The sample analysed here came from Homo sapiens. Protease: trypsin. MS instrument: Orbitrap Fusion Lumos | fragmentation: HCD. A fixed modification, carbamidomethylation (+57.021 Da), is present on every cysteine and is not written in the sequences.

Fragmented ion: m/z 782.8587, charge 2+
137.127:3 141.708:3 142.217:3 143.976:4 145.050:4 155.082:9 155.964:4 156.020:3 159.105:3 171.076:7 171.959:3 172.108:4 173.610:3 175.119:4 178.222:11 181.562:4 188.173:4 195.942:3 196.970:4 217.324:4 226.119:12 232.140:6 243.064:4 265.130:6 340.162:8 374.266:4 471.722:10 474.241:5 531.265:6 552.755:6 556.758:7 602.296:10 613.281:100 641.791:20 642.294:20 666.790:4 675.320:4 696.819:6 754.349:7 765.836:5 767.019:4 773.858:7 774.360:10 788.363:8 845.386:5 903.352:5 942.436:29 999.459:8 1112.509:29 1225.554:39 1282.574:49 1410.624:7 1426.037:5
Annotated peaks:
m/z 613.281: y13^2
m/z 1282.574: y14
m/z 1225.554: y13
m/z 1112.509: y12
m/z 942.436: y10
m/z 642.294: y14^2 isotope
m/z 641.791: y14^2
m/z 226.119: internal-PQ
m/z 602.296: y6
m/z 774.360: precursor-18^2 isotope
m/z 471.722: y10^2
m/z 155.082: b2
m/z 340.162: b4
m/z 788.363: y8
m/z 999.459: y11
m/z 754.349: y16^2
m/z 1410.624: y15
m/z 556.758: y12^2
m/z 171.076: internal-GP[+15.9949]
m/z 773.858: precursor-18^2
m/z 232.140: y2
m/z 531.265: y5
m/z 265.130: b3-18
m/z 696.819: y15-18^2
m/z 845.386: y9
m/z 474.241: y4
m/z 175.119: y1
Assignment: GPQGP[+15.9949]P[+15.9949]GPGGEAGNQGR
Posterior probability: 0.90
Monoisotopic mass: 1563.7026 Da
Matched intensity: 80%
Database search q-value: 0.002
Taxon: Homo sapiens
Measured neutral mass: 1563.703 Da
Residues whose order the peaks leave open: G10-E11, N14-Q15